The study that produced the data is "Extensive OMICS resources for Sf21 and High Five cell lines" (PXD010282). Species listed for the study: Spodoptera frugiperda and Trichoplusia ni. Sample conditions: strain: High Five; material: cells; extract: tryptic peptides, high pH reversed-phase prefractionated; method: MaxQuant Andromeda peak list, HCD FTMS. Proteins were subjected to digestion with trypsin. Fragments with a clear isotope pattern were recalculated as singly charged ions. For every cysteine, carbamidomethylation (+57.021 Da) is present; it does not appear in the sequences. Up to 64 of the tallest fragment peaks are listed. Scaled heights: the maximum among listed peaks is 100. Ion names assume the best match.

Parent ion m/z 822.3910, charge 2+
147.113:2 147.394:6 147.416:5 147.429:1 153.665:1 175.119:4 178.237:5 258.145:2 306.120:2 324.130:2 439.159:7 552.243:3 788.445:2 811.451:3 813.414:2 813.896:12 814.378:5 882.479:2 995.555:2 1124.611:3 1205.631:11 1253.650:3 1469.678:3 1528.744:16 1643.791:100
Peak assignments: {"y1+": 175.119, "y9+": 1205.631, "y12+": 1528.744, "b3+": 324.130, "b4+": 439.159, "b5+": 552.243, "b12+": 1469.678, "y6-H2O+": 814.378, "b3-H2O+": 306.120, "precursor+": 1643.791}
Top candidate: DAHDLFLEQERDR (confidence 0.90)
Elemental formula: C69H106N22O25
Monoisotopic mass: 1642.7699 Da
Matched intensity: 75%
Neutral mass: 1642.767 Da